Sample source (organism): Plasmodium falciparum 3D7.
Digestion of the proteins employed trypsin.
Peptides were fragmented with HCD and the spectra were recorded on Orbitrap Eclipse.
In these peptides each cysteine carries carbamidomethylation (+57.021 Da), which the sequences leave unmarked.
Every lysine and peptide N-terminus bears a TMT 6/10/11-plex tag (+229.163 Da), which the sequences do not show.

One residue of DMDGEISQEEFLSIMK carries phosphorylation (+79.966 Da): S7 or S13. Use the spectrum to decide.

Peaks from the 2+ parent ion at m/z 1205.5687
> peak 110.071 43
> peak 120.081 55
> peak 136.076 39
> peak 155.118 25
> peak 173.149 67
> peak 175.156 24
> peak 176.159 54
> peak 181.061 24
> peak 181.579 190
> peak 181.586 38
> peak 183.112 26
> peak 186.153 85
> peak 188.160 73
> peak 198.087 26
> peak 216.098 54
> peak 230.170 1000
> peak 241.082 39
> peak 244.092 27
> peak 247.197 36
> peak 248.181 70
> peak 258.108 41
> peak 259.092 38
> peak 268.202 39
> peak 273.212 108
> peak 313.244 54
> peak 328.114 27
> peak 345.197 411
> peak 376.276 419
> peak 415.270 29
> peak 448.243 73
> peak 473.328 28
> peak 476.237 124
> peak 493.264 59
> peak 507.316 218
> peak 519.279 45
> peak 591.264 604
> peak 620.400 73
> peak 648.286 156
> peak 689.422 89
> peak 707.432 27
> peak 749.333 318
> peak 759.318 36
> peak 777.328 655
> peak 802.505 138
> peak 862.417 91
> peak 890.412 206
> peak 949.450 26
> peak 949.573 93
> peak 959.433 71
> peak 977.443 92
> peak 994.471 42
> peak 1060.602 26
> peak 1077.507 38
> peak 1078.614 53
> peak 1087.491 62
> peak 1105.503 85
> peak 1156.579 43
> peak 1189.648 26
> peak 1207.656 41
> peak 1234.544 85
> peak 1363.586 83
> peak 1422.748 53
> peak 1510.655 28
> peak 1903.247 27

The evidence from b7 at 977.443, b8 at 1105.503 and b9 at 1234.544 fits S13 and not S7. The modified site is S13, giving DMDGEISQEEFLS(+79.97)IMK.

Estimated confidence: 99%
Ions assigned:
120.081 immonium F
198.087 SQ-H2O internal
216.098 SQ internal
230.170 cleaved tag
241.082 EE-H2O internal
258.108 QE internal
259.092 EE internal
345.197 b1
376.276 y1
448.243 a2
476.237 b2
507.316 y2
591.264 b3
620.400 y3
648.286 b4
689.422 y4-H3PO4
749.333 a5
759.318 b5-H2O
777.328 b5
802.505 y5-H3PO4
862.417 a6
890.412 b6
949.450 a7
949.573 y6-H3PO4
959.433 b7-H2O
977.443 b7
1077.507 a8
1078.614 y7-H3PO4
1087.491 b8-H2O
1105.503 b8
1156.579 prec-H3PO4++
1207.656 y8-H3PO4
1234.544 b9
1363.586 b10
1422.748 y10-H3PO4
1510.655 b11